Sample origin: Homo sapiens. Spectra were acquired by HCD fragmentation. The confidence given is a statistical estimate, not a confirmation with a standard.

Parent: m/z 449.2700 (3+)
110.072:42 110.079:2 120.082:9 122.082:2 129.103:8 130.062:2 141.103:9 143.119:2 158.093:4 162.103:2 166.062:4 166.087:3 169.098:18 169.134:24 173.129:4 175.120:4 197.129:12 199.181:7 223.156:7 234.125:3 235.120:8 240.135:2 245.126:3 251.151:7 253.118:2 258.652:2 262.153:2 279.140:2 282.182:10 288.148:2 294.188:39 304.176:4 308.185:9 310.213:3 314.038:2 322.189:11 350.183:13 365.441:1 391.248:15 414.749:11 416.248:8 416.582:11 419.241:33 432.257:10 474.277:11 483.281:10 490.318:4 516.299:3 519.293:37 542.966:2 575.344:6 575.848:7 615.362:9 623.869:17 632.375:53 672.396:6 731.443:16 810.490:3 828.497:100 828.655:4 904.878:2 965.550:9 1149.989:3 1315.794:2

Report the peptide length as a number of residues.
Number of residues: 13.

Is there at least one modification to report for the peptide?
No, none.

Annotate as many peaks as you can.
y1 +R at 175.120, y2 +S at 262.153, y4 +GL at 432.257, y5 +S at 519.293, y6 +L at 632.375, y7 +V at 731.443, y8 +P at 828.497, y8++ at 414.749, y9 +H at 965.550, y9++ at 483.281, y11++ +AI at 575.344, y12++ +P at 623.869, y12+++ at 416.248, b2 +VP at 197.129, b6 at 615.362, b6++ at 308.185, y1-NH3 at 158.093, y2-NH3 at 245.126, y8-H2O at 810.490, y9-H2O++ at 474.277, a2 at 169.134, internal-PA-CO at 141.103, internal-PA at 169.098, internal-IH-CO at 223.156, internal-HP at 235.120, internal-IH at 251.151, internal-PAI at 282.182, internal-PVL at 310.213, internal-AIH at 322.189, internal-PAIH at 419.241, imm H at 110.072, y12+++ isotope at 416.582, y11++ isotope at 575.848

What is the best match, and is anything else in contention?
VPAIHPVLSGLSR, probability 90%